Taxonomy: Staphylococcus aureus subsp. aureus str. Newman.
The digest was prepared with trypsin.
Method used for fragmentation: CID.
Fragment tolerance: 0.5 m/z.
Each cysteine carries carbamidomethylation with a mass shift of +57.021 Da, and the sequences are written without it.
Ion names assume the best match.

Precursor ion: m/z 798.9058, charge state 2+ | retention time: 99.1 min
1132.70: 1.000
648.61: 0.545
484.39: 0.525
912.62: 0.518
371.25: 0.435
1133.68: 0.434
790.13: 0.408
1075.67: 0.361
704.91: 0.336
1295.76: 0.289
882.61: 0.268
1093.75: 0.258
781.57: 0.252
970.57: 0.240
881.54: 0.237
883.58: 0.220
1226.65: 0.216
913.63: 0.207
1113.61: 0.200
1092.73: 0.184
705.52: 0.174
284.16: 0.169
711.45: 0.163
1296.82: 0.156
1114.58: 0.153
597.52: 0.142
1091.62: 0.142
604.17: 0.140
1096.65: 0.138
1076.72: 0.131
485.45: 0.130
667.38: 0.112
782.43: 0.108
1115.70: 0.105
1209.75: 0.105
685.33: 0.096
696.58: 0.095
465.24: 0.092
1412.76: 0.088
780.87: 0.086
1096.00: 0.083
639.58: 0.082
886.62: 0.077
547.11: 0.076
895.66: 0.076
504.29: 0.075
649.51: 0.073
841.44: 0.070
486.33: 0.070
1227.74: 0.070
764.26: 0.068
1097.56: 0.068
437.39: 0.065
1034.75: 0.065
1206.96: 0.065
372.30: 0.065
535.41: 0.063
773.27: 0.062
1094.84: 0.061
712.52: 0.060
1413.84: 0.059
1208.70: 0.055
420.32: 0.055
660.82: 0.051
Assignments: 371.25 y2 +WR[Label:13C(6)15N(4)], 484.39 y3 +I, 597.52 y4 +I, 711.45 y5 +N, 912.62 y7 +NS, 1075.67 y8 +Y, 1132.70 y9 +G, 1295.76 y10 +Y, 648.61 y10²⁺, 704.91 y11²⁺ +L, 465.24 b4, 685.33 b6 +GY, 886.62 b8 +NS, 1113.61 b10 +NI, 1226.65 b11 +I, 1412.76 b12 +W, 895.66 y7-NH3, 639.58 y10-H2O²⁺, 284.16 b3-H2O, 504.29 b5-H2O, 667.38 b6-H2O, 1096.65 b10-NH3, 1208.70 b11-H2O, 1209.75 b11-NH3, 437.39 a4, 781.57 y6-NH3 or b7-H2O, 790.13 prec-H2O²⁺, 372.30 y2 iso1, 485.45 y3 iso1, 712.52 y5 iso1, 913.63 y7 iso1, 1076.72 y8 iso1, 1097.56 b10-NH3 iso1, 1114.58 b10 iso1, 1133.68 y9 iso1, 1227.74 b11 iso1, 1296.82 y10 iso1, 1413.84 b12 iso1
Best candidate: STLYGYNSNIIWR[Label:13C(6)15N(4)] (high)
Modified residues: a heavy SILAC label on R13
Chemical formula: C67[13C]6H107N15[15N]4O21
Share of listed intensity explained: 72%
Bonds covered: 10 of 12
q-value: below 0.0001
Source protein: Clumping factor A (clfA, Q53653)
Location: 507-519
Organism: Staphylococcus aureus
Neutral mass: 1595.797 Da